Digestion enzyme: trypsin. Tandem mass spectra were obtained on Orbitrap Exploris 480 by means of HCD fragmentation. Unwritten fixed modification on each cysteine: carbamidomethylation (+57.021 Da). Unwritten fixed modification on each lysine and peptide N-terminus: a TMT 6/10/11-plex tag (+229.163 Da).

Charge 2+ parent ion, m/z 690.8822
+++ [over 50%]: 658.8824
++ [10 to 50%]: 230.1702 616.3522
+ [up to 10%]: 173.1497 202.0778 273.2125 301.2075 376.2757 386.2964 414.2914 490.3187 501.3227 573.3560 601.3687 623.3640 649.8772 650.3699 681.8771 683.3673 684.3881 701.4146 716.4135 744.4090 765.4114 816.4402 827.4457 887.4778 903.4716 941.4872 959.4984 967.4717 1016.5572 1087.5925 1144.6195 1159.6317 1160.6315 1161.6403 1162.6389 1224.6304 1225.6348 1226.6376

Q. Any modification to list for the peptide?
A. Yes, modified as follows: oxidation on M6.

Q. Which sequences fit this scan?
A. {"ALSDQM(+15.99)NK": "very strong"}

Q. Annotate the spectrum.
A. 376.2757 is y1 | 490.3187 is y2 | 765.4114 is y4 | 967.4717 is y6 | 301.2075 is b1 | 414.2914 is b2 | 501.3227 is b3 | 616.3522 is b4 | 744.4090 is b5 | 573.3560 is y3-CH4SO | 701.4146 is y4-CH4SO | 816.4402 is y5-CH4SO | 903.4716 is y6-CH4SO | 1016.5572 is y7-CH4SO | 827.4457 is b6-CH4SO | 941.4872 is b7-CH4SO | 273.2125 is a1 | 386.2964 is a2 | 716.4135 is a5 | 658.8824 is parent-CH4SO++ | 681.8771 is parent-H2O++ | 230.1702 is whole tag